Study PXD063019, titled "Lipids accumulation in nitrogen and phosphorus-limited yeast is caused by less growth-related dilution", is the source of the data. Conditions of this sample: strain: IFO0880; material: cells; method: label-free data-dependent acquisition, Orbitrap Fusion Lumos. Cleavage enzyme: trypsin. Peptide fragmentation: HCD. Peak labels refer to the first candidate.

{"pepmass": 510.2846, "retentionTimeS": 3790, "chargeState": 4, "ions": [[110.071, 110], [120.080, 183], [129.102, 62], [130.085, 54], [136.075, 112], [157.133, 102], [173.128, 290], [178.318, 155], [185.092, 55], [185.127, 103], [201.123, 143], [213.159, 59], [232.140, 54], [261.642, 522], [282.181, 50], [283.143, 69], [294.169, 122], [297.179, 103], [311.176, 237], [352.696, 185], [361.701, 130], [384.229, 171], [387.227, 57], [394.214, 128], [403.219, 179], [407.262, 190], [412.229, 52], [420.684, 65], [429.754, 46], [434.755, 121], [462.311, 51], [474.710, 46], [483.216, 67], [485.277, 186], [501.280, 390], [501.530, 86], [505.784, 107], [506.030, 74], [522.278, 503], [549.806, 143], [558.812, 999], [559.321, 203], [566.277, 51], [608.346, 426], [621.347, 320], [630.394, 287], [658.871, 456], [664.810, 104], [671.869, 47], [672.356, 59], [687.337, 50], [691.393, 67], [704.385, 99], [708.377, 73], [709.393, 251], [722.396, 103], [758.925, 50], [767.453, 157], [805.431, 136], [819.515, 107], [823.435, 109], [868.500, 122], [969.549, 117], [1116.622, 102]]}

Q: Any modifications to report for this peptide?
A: No modifications to list.

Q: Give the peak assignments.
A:
mz,ion
558.812,y10^2+
261.642,b4^2+
522.278,b4
658.871,y12^2+
608.346,y11^2+
621.347,b5
173.128,internal VT-CO
630.394,y6
709.393,y13^2+
311.176,b5^2+
485.277,y9^2+
352.696,b6-H2O^2+
120.080,imm F
403.219,b7-H2O^2+
384.229,y7^2+
767.453,y7
201.123,internal VT
549.806,y10-H2O^2+
805.431,b7-H2O
361.701,b6^2+
294.169,b2
868.500,y8
434.755,y8^2+
969.549,y9
110.071,imm H
823.435,b7
505.784,p-H2O^4+
722.396,b6
1116.622,y10
704.385,b6-H2O
506.030,p-NH3^4+
232.140,y2
412.229,b7^2+
758.925,y14^2+

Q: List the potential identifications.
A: RHIDVTTVFTTHATLLGR
How sure: high

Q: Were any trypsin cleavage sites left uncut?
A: Number missed: 1, directly after R1.